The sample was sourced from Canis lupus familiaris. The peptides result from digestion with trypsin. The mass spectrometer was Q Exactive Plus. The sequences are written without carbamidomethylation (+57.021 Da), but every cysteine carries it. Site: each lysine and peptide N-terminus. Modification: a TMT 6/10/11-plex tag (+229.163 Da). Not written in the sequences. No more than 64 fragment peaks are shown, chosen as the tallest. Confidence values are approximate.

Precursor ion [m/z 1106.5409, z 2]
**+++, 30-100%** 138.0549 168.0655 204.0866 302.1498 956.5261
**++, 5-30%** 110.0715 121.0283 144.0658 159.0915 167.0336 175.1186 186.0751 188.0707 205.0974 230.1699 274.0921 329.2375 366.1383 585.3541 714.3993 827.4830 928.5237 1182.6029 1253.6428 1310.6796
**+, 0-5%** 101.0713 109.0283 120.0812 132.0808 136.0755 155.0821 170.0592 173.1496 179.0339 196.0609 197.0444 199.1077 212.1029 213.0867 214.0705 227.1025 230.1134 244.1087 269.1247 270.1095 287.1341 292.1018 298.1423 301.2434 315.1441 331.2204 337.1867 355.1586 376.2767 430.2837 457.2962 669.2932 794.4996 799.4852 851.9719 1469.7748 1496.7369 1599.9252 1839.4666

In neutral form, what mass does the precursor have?
Using (m/z − 1.00728) × 2, the mass is 2211.067 Da.

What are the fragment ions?
205.0974 (y1 +W), 302.1498 (y2 +P), 329.2375 (b1 +V), 457.2962 (b2 +Q), 585.3541 (b3 +Q), 714.3993 (b4 +E), 827.4830 (b5 +L), 956.5261 (b6 +E), 1182.6029 (b8 +PE), 1253.6428 (b9 +A), 1310.6796 (b10 +G), 1496.7369 (b11 +W), 301.2434 (a1), 799.4852 (a5), 928.5237 (a6), 269.1247 (int. QTG-H2O), 287.1341 (int. QTG), 315.1441 (int. AGW), 355.1586 (int. PEAG), 101.0713 (immonium Q), 159.0915 (immonium W), 230.1699 (tag ion)

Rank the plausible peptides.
{"VQQELEPEAGWQTGQPW": 0.90}

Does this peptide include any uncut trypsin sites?
Missed cleavages: none.